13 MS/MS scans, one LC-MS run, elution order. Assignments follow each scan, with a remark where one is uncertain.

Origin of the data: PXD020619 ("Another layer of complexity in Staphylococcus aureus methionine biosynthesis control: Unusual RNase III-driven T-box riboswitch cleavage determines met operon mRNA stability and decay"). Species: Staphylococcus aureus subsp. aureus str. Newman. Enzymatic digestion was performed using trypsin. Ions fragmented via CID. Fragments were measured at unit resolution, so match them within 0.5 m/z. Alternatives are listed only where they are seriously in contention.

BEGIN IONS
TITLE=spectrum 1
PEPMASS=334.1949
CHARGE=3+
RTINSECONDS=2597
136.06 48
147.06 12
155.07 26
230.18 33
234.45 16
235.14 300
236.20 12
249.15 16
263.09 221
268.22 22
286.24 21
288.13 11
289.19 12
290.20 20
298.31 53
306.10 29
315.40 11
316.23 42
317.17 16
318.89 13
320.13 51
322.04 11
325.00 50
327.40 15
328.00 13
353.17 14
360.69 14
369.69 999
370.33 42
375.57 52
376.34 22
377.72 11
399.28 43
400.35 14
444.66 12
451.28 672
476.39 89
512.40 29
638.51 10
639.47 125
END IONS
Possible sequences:
1) VYVYAHLK(+8) | 0.99
Monoisotopic mass: 999.5633 Da | Share of listed intensity explained: 79% | From protein: Oligopeptidase F (NWMN_0870, A0A0H3KBV6)
Fragment ions: 136.06: imm Y | 155.07: y1 | 235.14: a2 | 263.09: b2 or b4^2 | 268.22: y2 | 320.13: y5^2 | 369.69: y6^2 | 451.28: y7^2 | 476.39: y4 | 639.47: y5

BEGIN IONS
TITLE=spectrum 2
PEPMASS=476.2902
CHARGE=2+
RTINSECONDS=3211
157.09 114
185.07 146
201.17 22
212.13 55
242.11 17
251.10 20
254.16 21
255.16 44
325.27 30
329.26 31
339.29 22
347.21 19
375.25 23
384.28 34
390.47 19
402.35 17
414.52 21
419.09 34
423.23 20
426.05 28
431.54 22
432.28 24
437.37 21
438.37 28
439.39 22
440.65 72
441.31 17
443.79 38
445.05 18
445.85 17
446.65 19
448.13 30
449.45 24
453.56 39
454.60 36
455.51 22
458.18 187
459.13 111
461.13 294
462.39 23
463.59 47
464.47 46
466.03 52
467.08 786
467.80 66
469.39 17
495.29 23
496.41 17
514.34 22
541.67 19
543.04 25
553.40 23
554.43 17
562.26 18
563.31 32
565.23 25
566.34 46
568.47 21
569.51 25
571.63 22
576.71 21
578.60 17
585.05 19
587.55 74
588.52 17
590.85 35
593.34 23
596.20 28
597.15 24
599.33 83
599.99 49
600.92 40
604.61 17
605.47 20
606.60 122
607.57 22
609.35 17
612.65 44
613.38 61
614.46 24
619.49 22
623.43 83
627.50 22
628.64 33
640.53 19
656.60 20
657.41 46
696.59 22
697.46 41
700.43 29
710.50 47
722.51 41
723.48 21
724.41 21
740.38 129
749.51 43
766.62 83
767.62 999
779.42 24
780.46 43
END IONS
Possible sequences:
1) AIGSGQLLGK(+8) | 0.99
Monoisotopic mass: 950.5640 Da | Share of listed intensity explained: 48% | From protein: Cell division protein (NWMN_1988, A0A0H3K9L0)
Fragment ions: 157.09: a2 | 185.07: b2 | 212.13: y2 | 325.27: y3 | 329.26: b4 | 438.37: y4 | 467.08: prec-H2O^2 | 514.34: b6 | 566.34: y5 | 599.33: a7 | 623.43: y6 | 710.50: y7 | 722.51: b8-H2O | 740.38: b8 | 767.62: y8 | 779.42: b9-H2O | 780.46: b9-NH3

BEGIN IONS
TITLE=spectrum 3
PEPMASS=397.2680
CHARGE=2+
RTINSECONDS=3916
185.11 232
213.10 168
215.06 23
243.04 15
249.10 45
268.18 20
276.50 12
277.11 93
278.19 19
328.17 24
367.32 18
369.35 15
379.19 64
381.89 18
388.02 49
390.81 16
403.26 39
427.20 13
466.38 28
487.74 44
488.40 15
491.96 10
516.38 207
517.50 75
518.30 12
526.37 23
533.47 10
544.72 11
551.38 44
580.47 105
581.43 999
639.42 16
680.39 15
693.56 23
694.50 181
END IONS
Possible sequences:
1) VLDVVIK(+8) | 0.99
Monoisotopic mass: 792.5200 Da | Share of listed intensity explained: 63% | From protein: ABC transporter ATP-binding protein (NWMN_1303, A0A0H3KCP0)
Fragment ions: 185.11: a2 | 213.10: b2 | 268.18: y2 | 328.17: b3 | 367.32: y3 | 466.38: y4 | 526.37: b5 | 581.43: y5 | 639.42: b6 | 694.50: y6

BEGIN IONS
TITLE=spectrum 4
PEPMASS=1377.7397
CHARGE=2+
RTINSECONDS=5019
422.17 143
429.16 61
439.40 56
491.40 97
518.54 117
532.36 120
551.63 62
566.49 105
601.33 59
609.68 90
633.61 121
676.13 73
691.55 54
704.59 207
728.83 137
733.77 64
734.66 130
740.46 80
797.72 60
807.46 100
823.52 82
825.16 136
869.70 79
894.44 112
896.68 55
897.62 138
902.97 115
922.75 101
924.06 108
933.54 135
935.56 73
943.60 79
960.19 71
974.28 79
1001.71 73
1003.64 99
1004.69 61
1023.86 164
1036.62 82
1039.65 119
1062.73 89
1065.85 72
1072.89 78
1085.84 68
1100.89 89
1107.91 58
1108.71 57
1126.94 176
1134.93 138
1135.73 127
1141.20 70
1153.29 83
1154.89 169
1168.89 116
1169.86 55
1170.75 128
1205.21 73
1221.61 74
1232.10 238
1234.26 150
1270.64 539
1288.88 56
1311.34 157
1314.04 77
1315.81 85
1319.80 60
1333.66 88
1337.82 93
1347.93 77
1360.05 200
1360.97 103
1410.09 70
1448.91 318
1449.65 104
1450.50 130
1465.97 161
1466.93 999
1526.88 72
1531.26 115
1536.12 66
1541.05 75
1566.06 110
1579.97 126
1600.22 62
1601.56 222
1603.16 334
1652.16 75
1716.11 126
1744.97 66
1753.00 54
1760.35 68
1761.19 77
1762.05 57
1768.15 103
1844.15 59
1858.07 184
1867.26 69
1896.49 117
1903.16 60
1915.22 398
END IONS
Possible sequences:
1) LTVAANNGVAQIK(+8)PTNSGLYTTVYDK(+8) | 0.99
Monoisotopic mass: 2753.4571 Da | Share of listed intensity explained: 36%
Fragment ions: 532.36: y4 | 633.61: y5 | 734.66: y6 | 823.52: b9-NH3 | 897.62: y7 | 922.75: y16^2 | 1039.65: b11 | 1134.93: b12-H2O | 1154.89: y10 | 1221.61: y23^2 | 1270.64: y24^2 | 1288.88: b13 | 1448.91: y13-H2O | 1466.93: y13 | 1603.16: y14 | 1716.11: y15 | 1744.97: b18 | 1844.15: y16 | 1858.07: b19 | 1915.22: y17

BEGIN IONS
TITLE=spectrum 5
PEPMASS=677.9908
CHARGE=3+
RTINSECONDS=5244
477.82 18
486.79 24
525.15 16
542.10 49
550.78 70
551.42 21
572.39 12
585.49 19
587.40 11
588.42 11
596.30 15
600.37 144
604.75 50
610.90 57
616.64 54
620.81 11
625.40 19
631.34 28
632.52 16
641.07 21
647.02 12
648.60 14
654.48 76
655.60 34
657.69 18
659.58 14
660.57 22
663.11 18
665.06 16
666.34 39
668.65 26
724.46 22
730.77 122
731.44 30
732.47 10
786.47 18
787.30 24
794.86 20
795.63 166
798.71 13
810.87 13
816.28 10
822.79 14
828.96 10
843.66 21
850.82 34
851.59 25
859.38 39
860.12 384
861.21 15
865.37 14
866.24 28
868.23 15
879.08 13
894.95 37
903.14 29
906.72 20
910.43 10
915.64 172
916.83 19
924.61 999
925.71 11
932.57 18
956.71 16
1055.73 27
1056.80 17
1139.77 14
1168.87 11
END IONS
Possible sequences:
1) ALEEENFVQFHTATMEK(+8) | 0.99
Monoisotopic mass: 2030.9499 Da | Share of listed intensity explained: 61% | From protein: DUF2188 domain-containing protein (NWMN_2406, A0A0H3KIU5)
Fragment ions: 486.79: y8^2 | 550.78: y9^2 | 600.37: y10^2 | 730.77: y12^2 | 795.63: y13^2 | 860.12: y14^2 | 915.64: y15-H2O^2 | 924.61: y15^2

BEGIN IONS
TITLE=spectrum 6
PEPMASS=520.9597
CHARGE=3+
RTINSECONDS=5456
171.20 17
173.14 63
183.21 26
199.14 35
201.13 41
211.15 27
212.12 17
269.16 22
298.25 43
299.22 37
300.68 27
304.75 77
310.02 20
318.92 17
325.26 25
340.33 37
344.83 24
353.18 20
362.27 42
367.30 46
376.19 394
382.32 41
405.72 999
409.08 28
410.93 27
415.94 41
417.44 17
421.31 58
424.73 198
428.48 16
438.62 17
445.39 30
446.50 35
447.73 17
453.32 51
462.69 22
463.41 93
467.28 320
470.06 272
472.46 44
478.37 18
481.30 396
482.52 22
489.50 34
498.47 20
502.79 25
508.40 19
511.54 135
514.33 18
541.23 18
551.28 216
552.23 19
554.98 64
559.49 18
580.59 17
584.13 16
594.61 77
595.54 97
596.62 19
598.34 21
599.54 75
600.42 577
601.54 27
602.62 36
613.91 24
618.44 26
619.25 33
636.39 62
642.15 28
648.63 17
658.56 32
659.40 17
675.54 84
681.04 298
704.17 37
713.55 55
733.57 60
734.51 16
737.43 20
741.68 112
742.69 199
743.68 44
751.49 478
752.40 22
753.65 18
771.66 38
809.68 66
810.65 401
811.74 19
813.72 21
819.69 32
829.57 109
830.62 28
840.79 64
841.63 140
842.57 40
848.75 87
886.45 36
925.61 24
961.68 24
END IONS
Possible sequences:
1) SLAHNIDPIFQIGK(+8) | 0.99
Monoisotopic mass: 1559.8551 Da | Share of listed intensity explained: 53% | From protein: Uncharacterized protein (NWMN_1497, A0A0H3K8F9)
Fragment ions: 201.13: b2 | 325.26: y3 | 376.19: b7^2 | 405.72: y7^2 | 424.73: b8^2 | 453.32: y4 | 463.41: y8^2 | 481.30: b9^2 | 600.42: y5 | 601.54: y5 iso1 | 675.54: b12^2 | 681.04: y12^2 | 713.55: y6 | 751.49: b7 | 752.40: b7 iso1 | 810.65: y7 | 811.74: y7 iso1 | 848.75: b8 | 925.61: y8 | 961.68: b9

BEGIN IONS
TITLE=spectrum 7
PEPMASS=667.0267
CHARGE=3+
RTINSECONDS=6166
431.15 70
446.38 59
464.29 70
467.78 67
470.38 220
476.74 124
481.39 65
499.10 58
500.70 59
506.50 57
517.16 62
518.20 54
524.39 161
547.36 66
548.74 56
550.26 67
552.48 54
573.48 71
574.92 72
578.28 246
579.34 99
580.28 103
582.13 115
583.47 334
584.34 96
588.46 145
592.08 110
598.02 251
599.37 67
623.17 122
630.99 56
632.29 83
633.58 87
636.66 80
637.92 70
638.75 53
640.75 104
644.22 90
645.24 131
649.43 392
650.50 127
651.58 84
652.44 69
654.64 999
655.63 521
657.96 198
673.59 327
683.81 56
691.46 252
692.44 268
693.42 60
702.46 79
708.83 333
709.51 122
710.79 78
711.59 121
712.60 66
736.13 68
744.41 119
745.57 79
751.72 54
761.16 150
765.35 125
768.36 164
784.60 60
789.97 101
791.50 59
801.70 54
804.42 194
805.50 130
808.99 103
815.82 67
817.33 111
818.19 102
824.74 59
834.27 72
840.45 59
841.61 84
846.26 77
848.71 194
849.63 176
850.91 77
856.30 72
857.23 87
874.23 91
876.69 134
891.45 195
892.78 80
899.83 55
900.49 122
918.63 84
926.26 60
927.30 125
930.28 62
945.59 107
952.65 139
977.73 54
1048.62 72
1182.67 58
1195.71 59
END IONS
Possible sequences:
1) APAIFVIQNNNYAISTPR(+10) | 0.90
Monoisotopic mass: 1998.0562 Da | Share of listed intensity explained: 27% | From protein: Pyruvate dehydrogenase E1 component subunit alpha (pdhA, P60089)
Fragment ions: 470.38: y4 | 580.28: y10^2 | 583.47: y5 | 584.34: y5 iso1 | 592.08: b11^2 | 599.37: b6 | 654.64: y6 | 655.63: y6 iso1 | 673.59: b12^2 | 708.83: b13^2 | 808.99: b15^2 | 840.45: b8 | 1182.67: b11

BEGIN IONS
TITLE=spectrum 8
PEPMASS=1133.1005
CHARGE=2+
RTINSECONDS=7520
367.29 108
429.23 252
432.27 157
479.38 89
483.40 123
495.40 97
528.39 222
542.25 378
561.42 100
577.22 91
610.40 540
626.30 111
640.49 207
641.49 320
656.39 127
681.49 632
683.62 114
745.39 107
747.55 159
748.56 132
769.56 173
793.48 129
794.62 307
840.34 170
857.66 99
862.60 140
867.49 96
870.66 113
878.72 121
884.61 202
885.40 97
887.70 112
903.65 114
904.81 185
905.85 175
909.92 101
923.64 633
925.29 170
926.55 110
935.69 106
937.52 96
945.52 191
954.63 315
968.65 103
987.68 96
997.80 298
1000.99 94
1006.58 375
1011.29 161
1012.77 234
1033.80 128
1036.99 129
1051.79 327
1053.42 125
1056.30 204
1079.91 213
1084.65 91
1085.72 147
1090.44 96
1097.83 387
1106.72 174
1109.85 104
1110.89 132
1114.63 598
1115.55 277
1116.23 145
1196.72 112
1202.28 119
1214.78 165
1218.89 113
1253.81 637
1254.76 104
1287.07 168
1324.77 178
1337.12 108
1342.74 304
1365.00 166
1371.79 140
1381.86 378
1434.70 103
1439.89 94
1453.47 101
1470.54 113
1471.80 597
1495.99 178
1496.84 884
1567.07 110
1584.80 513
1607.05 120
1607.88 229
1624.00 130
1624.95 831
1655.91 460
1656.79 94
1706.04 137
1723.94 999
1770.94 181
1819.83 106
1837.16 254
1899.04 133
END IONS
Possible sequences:
1) MIIAIVQDQDSQELADQLVK(+8) | 0.99
Monoisotopic mass: 2264.1813 Da | Share of listed intensity explained: 55% | From protein: Uncharacterized protein (NWMN_0447, A0A0H3K740)
Fragment ions: 367.29: y3 | 429.23: b4 | 495.40: y4 | 542.25: b5 | 610.40: y5 | 641.49: b6 | 681.49: y6 | 769.56: b7 | 794.62: y7 | 862.60: y15^2 | 867.49: b8-NH3 | 884.61: b8 | 923.64: y8 | 954.63: y17^2 | 1011.29: y18^2 | 1012.77: b9 | 1051.79: y9 | 1196.72: b11-H2O | 1214.78: b11 | 1253.81: y11 | 1254.76: y11 iso1 | 1324.77: b12-H2O | 1342.74: b12 | 1381.86: y12 | 1471.80: b13 | 1496.84: y13 | 1584.80: b14 | 1607.88: y14-NH3 | 1624.95: y14 | 1655.91: b15 | 1656.79: b15 iso1 | 1723.94: y15 | 1770.94: b16 | 1837.16: y16 | 1899.04: b17

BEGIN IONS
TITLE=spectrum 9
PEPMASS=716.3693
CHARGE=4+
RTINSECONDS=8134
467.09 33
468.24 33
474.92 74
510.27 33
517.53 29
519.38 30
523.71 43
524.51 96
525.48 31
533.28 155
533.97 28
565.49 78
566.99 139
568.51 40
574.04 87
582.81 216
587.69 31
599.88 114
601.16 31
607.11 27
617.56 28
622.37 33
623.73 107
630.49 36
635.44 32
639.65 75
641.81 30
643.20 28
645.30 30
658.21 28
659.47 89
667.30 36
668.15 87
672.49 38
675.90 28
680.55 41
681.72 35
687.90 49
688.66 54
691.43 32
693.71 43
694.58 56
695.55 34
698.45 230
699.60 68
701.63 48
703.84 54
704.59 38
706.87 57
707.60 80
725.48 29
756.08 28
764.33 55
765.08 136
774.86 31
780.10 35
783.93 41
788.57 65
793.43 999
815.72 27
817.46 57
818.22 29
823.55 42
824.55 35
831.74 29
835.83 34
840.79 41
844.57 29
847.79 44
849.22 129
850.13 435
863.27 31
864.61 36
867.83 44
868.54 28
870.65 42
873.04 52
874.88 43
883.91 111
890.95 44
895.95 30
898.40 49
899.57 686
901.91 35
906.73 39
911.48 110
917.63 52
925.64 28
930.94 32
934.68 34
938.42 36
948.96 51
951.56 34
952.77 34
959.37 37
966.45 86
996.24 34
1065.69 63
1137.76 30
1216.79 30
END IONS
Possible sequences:
1) MNIR(+10)PDQTVVIGDQMLTDVFGGNR(+10)R(+10) | 0.99
Monoisotopic mass: 2861.4419 Da | Share of listed intensity explained: 47% | From protein: Hydrolase, HAD-superfamily, subfamily IIIA (NWMN_1500, A0A0H3KD20)
Fragment ions: 533.28: b9^2 | 566.99: y15^3 | 582.81: b10^2 | 622.37: b5 | 668.15: b12^2 | 698.45: y12-H2O^2 | 707.60: y12^2 | 765.08: y13^2 | 793.43: y14^2 | 850.13: y15^2 | 899.57: y16^2 | 911.48: b16^2 or y24^3 | 966.45: b8 | 1065.69: b9

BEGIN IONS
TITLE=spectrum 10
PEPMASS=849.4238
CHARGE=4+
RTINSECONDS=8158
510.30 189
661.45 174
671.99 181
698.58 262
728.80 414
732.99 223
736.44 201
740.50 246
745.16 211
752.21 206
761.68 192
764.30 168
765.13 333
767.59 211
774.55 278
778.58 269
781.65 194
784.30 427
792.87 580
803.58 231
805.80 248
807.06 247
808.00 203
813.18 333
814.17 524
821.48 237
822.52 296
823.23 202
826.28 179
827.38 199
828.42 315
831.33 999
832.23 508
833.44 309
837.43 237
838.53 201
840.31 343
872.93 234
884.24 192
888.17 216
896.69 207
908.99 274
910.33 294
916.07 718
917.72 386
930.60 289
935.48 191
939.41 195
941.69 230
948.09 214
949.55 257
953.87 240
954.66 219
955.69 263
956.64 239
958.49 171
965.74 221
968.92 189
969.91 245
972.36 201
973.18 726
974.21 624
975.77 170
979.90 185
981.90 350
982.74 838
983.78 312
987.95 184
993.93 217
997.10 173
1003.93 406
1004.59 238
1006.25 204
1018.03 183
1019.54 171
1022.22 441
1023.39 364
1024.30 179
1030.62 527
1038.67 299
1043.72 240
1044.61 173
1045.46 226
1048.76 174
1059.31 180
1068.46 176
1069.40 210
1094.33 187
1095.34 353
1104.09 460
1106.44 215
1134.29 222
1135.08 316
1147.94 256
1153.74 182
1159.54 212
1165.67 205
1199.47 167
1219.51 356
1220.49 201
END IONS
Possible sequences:
1) MK(+8)FTELTVTEFDNFVQNPSLESHYFQVK(+8) | 0.85
Monoisotopic mass: 3393.6562 Da | Share of listed intensity explained: 14%
Fragment ions: 813.18: y20^3 | 916.07: y15^2 | 917.72: y23^3 | 958.49: b8 | 973.18: y16^2 | 1030.62: y17^2 | 1045.46: y8 | 1104.09: y18^2 | 1219.51: y20^2

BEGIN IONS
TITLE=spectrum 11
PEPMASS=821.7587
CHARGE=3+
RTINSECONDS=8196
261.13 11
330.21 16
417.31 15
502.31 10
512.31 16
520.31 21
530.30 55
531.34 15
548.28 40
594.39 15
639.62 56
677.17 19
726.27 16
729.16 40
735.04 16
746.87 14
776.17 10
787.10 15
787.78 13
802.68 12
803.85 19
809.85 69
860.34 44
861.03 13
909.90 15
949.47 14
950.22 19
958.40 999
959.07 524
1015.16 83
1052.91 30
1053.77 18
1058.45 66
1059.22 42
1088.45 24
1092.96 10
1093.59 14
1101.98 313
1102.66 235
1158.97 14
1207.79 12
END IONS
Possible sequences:
1) FLSSLPVGGIGLDFVHDN(deam)GYNLK | 0.85
2) FLSSLPVGGIGLDFVHDNGYN(deam)LK | 0.05
3) FLSSLPVGGLGLDFVHDNGYN(deam)LK | 0.05
Monoisotopic mass: 2462.2482 Da | Share of listed intensity explained: 65% | From protein: 5-methyltetrahydropteroyltriglutamate--homocysteine methyltransferase (metE, A6QE38)
Fragment ions under the best match: 530.30: b5-H2O | 531.34: b5-H2O iso1 | 548.28: b5 | 639.62: y18^3 | 729.16: y21-H2O^3 | 860.34: y16^2 | 958.40: y18^2 | 1015.16: y19^2 | 1058.45: y20^2 | 1101.98: y21^2 | 1102.66: b21^2

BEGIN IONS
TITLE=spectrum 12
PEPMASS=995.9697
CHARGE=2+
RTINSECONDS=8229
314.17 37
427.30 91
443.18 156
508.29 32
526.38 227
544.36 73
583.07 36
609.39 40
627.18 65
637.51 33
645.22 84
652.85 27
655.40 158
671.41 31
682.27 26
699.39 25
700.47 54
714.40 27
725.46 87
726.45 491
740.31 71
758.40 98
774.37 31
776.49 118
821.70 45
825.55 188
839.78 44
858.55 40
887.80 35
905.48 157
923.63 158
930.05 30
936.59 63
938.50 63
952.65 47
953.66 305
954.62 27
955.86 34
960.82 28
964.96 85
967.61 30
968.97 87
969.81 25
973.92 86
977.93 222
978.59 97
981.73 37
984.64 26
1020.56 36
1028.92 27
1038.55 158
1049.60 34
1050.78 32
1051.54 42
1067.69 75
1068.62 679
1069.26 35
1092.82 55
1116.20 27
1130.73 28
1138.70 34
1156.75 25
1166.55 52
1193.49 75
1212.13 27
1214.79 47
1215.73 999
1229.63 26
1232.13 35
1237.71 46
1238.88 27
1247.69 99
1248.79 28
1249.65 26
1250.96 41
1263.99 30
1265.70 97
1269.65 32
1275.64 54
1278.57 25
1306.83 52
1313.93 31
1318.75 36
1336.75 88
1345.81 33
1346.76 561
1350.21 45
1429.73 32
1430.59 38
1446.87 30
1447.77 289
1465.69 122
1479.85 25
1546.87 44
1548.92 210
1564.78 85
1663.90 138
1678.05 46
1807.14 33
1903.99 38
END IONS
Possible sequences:
1) PTEDTTMFDQVAEVIER(+10) | 0.99
Monoisotopic mass: 1989.9229 Da | Share of listed intensity explained: 69% | From protein: Uncharacterized protein (NWMN_0807, A0A0H3K7R0)
Fragment ions: 314.17: y2 | 427.30: y3 | 443.18: b4 | 526.38: y4 | 544.36: b5 | 637.51: y5-H2O | 645.22: b6 | 655.40: y5 | 726.45: y6 | 758.40: b7-H2O | 776.49: b7 | 825.55: y7 | 905.48: b8-H2O | 923.63: b8 | 936.59: y8-NH3 | 953.66: y8 | 954.62: y8 iso1 | 1020.56: b9-H2O | 1038.55: b9 | 1051.54: y9-NH3 | 1068.62: y9 | 1166.55: b10 | 1215.73: y10 | 1247.69: b11-H2O | 1248.79: b11-H2O iso1 | 1265.70: b11 | 1318.75: b12-H2O | 1336.75: b12 | 1346.76: y11 | 1429.73: y12-H2O | 1447.77: y12 | 1465.69: b13 | 1546.87: b14-H2O | 1548.92: y13 | 1564.78: b14 | 1663.90: y14

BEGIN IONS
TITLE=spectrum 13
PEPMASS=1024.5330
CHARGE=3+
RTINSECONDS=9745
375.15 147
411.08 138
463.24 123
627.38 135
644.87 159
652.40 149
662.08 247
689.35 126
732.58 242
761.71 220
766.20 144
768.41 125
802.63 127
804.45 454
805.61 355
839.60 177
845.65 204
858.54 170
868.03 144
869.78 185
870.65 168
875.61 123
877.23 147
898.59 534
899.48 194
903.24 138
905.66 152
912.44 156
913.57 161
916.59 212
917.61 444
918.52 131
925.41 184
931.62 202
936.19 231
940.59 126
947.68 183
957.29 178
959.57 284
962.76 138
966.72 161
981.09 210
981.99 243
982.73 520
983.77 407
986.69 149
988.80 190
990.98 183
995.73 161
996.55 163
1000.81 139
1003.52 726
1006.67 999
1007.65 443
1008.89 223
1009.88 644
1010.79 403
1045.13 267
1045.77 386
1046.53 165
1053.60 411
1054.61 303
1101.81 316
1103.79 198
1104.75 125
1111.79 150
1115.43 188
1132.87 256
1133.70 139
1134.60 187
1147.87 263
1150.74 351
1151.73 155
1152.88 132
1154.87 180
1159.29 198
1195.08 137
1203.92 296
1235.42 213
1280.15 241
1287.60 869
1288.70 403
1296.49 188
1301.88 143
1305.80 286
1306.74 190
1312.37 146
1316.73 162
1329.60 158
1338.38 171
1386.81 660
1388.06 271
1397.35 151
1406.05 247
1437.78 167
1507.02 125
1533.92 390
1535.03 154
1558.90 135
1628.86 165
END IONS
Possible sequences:
1) AVENVNEIIAPEIIEGEFSVLDQVSIDK at M+1 | 0.25
2) AVEN(deam)VNEIIAPEIIEGEFSVLDQVSIDK | 0.15
3) AVENVN(deam)EIIAPEIIEGEFSVLDQVSIDK | 0.15
Fragment ions under the best match: 627.38: b6 | 689.35: y6 | 804.45: y7 | 917.61: y8 | 918.52: y8 iso1 | 982.73: b9 | 983.77: b9 iso1 | 1009.88: y18^2 | 1045.13: y19^2 | 1053.60: b10 | 1054.61: b10 iso1 | 1101.81: y20^2 | 1103.79: y10 | 1104.75: y10 iso1 | 1150.74: b11 | 1151.73: b11 iso1 | 1329.60: y24^2